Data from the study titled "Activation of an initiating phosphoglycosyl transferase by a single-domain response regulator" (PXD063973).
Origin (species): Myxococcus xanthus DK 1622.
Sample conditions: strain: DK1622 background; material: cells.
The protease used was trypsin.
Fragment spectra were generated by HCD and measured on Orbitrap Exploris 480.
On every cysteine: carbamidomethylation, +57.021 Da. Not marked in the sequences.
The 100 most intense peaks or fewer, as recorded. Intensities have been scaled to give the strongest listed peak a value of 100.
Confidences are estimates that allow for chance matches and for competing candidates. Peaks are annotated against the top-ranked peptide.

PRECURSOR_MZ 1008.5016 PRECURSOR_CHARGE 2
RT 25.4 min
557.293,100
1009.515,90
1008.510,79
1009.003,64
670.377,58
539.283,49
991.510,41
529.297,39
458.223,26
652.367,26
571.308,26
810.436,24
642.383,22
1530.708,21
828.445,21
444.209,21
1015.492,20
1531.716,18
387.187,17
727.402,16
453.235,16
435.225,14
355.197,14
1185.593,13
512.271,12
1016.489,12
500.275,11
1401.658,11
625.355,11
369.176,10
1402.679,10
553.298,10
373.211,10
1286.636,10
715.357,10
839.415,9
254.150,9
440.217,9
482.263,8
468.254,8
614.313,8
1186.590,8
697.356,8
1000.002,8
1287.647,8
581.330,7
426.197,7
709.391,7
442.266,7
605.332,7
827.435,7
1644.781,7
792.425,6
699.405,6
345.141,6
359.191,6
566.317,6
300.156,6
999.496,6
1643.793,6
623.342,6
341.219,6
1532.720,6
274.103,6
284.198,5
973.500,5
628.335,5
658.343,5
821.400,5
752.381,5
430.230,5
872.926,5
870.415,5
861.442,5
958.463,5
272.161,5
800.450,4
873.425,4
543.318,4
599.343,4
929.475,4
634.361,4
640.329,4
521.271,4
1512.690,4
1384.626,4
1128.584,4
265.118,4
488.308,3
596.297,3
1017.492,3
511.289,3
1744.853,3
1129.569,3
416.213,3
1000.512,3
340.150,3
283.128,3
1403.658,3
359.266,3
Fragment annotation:
- 254.15: b3-H2O+
- 272.16: b3+
- 355.20: b4-H2O+
- 359.27: y3+
- 373.21: b4+
- 488.31: y4+
- 827.44: y7+
- 870.42: b9-H2O+
- 872.93: y16++
- 873.43: y16++ isotope
- 929.48: y17++
- 958.46: y8+
- 999.50: p-H2O++
- 1000.00: p-H2O++ isotope
- 1000.51: p-H2O++ 2nd isotope
- 1008.51: p++
- 1009.00: p++ isotope
- 1015.49: y9+
- 1016.49: y9+ isotope
- 1017.49: y9+ 2nd isotope
- 1128.58: y10+
- 1185.59: y11+
- 1186.59: y11+ isotope
- 1286.64: y12+
- 1287.65: y12+ isotope
- 1384.63: y13-NH3+
- 1401.66: y13+
- 1512.69: y14-H2O+
- 1530.71: y14+
- 1531.72: y14+ isotope
- 1532.72: y14+ 2nd isotope
- 1643.79: y15+
- 1744.85: y16+
Peptide: GTLTIEDTGIGMSHDELVK
Confidence: 99%
Error: +0.3 ppm; Intensity explained: 29%; Bond coverage: 13 of 18; Protein match: Chaperone protein HtpG (htpG, Q1CZI7); Order not fixed by the main ion series: G1-T2, S13-D15, L17-K19